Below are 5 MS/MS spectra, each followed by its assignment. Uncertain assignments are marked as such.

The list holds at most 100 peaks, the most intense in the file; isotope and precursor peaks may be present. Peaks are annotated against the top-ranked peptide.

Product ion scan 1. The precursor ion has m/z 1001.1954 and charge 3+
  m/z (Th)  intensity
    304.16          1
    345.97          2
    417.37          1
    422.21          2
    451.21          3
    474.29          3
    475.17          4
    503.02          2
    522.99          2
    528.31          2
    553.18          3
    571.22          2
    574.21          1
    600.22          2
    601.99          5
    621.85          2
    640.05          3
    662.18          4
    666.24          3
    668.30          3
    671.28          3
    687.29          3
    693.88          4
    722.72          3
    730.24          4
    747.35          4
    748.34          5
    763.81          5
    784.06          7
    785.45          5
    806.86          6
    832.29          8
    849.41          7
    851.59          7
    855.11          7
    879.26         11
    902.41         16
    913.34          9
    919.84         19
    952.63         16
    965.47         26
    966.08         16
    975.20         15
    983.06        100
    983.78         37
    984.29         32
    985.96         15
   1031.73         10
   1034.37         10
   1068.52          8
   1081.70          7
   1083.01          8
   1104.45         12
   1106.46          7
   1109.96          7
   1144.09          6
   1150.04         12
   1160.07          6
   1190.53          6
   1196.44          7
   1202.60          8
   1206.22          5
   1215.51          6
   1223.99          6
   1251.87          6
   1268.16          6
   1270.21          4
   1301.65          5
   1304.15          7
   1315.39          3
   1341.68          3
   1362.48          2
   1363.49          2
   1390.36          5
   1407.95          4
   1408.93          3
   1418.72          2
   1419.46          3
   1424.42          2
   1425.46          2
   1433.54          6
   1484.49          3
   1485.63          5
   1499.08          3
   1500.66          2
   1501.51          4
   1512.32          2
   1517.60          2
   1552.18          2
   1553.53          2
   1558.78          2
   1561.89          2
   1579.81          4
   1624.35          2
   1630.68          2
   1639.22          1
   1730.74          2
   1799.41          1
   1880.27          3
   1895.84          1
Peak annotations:
- y4, 474.29
- y6, 747.35
- y8, 1034.37
- y17²⁺, 985.96
- y23²⁺, 1301.65
- b6, 571.22
- b10, 1031.73
- b19²⁺, 983.78
- y20-H2O²⁺, 1150.04
- b19-H2O²⁺, 975.20
- b20-H2O²⁺ or b20-NH3²⁺, 1068.52
Rank 1: LITATALFTVAVTTITDYAWTSWQAQK at M+1 (0.80)

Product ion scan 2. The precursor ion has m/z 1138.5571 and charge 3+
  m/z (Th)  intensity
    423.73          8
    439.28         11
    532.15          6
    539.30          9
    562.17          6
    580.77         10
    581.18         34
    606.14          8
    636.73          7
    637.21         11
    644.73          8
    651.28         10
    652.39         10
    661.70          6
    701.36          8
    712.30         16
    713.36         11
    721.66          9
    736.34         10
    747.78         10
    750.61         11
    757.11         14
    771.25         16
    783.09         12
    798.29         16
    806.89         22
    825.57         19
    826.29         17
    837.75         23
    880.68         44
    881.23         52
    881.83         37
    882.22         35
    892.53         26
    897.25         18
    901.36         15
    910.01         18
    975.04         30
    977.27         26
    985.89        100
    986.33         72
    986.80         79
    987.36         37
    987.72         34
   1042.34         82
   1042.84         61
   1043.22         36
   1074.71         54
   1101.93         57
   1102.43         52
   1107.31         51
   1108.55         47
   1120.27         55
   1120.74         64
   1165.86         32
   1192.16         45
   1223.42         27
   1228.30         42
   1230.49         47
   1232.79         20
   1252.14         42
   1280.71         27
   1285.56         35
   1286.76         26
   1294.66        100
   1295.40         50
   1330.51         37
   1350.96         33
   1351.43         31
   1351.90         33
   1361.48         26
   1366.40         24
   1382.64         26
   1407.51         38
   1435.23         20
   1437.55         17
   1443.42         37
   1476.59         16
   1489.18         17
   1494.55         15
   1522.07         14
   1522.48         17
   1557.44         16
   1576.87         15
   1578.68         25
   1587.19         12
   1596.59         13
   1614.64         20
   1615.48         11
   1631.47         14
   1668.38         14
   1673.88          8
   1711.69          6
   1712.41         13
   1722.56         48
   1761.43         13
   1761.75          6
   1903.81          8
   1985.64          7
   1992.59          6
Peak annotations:
- y5, 606.14
- y14²⁺, 881.23
- y16²⁺, 985.89
- y17²⁺, 1042.34
- y19²⁺, 1165.86
- y20²⁺, 1230.49
- y21²⁺, 1294.66
- y22²⁺, 1350.96
- y22³⁺, 901.36
- y23²⁺, 1407.51
- y25²⁺, 1522.07
- y26²⁺, 1578.68
- b6, 712.30
- b7, 825.57
- y24³⁺ or y16-H2O²⁺, 977.27
Rank 1: EQLLDIIEEMDLPLPYAFNYHFDNGIFR at M+1 (0.90)
Modifications: none
Intensity explained: 23%
From protein: RNA-binding protein PIN4 (PIN4, P34217)
Position in protein: 99-126
Organism: Saccharomyces cerevisiae

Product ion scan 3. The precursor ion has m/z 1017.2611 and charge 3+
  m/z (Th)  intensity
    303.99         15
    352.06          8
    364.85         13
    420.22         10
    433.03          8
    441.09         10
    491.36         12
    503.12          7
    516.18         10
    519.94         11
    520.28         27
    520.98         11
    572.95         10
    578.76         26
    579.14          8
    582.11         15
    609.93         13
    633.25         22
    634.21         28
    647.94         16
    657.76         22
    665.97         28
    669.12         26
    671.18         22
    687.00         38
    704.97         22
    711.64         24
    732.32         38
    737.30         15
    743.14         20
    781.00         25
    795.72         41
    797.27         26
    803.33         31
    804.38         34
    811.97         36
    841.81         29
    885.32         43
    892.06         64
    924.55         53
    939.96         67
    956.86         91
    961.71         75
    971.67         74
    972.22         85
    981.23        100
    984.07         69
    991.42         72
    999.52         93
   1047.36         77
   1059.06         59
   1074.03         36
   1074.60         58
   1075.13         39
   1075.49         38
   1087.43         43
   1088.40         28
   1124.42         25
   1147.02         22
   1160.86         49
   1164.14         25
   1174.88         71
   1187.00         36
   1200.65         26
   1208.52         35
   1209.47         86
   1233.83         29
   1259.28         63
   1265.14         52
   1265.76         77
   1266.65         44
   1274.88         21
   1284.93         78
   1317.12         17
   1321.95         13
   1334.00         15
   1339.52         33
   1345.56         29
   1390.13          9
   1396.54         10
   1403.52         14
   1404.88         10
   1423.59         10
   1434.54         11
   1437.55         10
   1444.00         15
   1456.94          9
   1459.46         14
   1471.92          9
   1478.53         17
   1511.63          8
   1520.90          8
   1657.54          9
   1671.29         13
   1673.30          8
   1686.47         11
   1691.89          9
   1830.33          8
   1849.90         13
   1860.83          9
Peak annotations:
- y2, 303.99
- y3, 433.03
- y4, 520.28
- y5, 633.25
- y6, 732.32
- y7, 803.33
- y10, 1087.43
- y11, 1200.65
- y26²⁺, 1459.46
- b4, 491.36
- b14²⁺, 811.97
- b19²⁺, 1074.60
- b22²⁺, 1208.52
- b23²⁺, 1265.76
- y4-NH3, 503.12
- y13-H2O²⁺, 704.97
Rank 1: MVLFGLGRLFYVILLLINAVAVLSEER at M+1 (0.99)
Modifications: none
Intensity explained: 15%
From protein: Protein transport protein YOS1 (YOS1, Q3E834)
Position in protein: 1-27
Organism: Saccharomyces cerevisiae

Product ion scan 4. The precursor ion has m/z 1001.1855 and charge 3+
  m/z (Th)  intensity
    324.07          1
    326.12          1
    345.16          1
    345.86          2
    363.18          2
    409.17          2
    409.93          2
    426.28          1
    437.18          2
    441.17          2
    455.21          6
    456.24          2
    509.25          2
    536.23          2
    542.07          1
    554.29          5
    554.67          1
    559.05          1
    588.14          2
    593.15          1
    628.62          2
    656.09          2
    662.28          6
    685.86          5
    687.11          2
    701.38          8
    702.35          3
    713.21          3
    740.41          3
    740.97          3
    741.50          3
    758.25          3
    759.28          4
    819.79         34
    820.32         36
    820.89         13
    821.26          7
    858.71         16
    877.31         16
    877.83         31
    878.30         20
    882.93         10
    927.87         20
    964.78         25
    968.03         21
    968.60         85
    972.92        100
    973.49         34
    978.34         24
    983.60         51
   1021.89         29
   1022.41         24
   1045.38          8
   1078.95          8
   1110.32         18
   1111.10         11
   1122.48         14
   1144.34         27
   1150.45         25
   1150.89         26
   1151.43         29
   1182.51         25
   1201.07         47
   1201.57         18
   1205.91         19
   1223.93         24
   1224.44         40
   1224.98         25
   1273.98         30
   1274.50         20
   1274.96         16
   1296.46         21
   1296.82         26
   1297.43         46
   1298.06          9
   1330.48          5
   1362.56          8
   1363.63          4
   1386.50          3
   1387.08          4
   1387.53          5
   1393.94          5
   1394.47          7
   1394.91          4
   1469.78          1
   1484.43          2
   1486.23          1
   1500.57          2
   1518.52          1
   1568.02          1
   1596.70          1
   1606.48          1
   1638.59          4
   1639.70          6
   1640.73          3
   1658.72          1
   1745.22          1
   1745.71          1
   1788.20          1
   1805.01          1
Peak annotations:
- y3, 363.18
- y6, 662.28
- y15²⁺, 820.32
- y16²⁺, 877.83
- y17²⁺, 927.87
- y18²⁺, 978.34
- y19²⁺, 1021.89
- y21²⁺, 1122.48
- y22²⁺, 1150.89
- y23²⁺, 1224.44
- y24²⁺, 1273.98
- y25²⁺, 1330.48
- y26²⁺, 1387.08
- b4, 455.21
- b5, 554.29
- b6, 701.38
- b7, 758.25
- b10, 1045.38
- b13, 1362.56
- y9-H2O, 973.49
- b7-H2O, 740.41
- b4 M+1, 456.24
- b6 M+1, 702.35
- b13 M+1, 1363.63
Rank 1: EVLIVFGSLSTTDPGDIHQTIDSLVSEK at M+1 (0.90); EVLIVFGSLSTTDPGDIHQ(deam)TIDSLVSEK (0.10)
The extra dalton could be deamidation or an isotope peak.
Modifications: none
Intensity explained: 27%
From protein: General transcription and DNA repair factor IIH subunit SSL1 (SSL1, Q04673)
Position in protein: 231-258
Organism: Saccharomyces cerevisiae

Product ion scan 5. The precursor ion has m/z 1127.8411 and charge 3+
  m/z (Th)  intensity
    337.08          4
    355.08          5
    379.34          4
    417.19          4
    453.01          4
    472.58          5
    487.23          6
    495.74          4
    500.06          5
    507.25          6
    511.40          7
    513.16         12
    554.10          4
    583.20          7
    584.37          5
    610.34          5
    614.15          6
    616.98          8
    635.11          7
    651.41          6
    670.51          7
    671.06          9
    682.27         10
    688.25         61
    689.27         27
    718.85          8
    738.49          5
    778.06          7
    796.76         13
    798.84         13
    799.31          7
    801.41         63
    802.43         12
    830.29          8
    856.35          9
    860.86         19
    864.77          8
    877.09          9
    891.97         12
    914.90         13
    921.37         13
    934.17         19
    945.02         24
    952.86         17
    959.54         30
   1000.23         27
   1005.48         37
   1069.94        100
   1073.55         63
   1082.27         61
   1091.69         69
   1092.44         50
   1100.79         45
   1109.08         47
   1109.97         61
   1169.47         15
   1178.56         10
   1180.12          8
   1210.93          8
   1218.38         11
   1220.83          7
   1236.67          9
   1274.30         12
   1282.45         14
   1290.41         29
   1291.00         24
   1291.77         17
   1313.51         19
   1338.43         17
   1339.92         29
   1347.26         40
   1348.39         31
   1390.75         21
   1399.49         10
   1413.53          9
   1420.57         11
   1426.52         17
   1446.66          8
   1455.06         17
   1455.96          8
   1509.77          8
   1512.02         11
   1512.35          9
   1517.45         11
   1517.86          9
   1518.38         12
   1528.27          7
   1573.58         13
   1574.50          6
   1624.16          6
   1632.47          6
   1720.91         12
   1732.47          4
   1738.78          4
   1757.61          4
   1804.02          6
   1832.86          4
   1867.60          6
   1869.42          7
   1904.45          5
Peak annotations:
- y6, 688.25
- y7, 801.41
- y12, 1313.51
- y13, 1426.52
- y18²⁺, 1000.23
- y21²⁺, 1218.38
- y25²⁺, 1455.06
- y26²⁺, 1512.02
- b8, 945.02
- b15, 1867.60
- b18²⁺, 1091.69
- b22²⁺, 1290.41
- b23²⁺, 1347.26
- b26²⁺, 1517.45
- y16-NH3, 1738.78
- y28-H2O²⁺, 1624.16
- b7-NH3, 799.31
- b18-H2O²⁺, 1082.27
- b15²⁺ or y17-NH3²⁺, 934.17
- b23-NH3²⁺ or b23-H2O²⁺, 1338.43
- y6 M+1, 689.27
- y7 M+1, 802.43
Rank 1: DNEINDDEYC(cam)NDKEISLNANNVLPDELSK at M+1 (0.90)
Modifications: carbamidomethylation on C10
Intensity explained: 34%
From protein: COPII coat assembly protein SEC16 (SEC16, P48415)
Position in protein: 227-255
Organism: Saccharomyces cerevisiae

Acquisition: Sample source (organism): Saccharomyces cerevisiae. Proteins were digested with trypsin. Instrument: Orbitrap Eclipse. Fragment masses are of low resolution, good to about 0.5 m/z.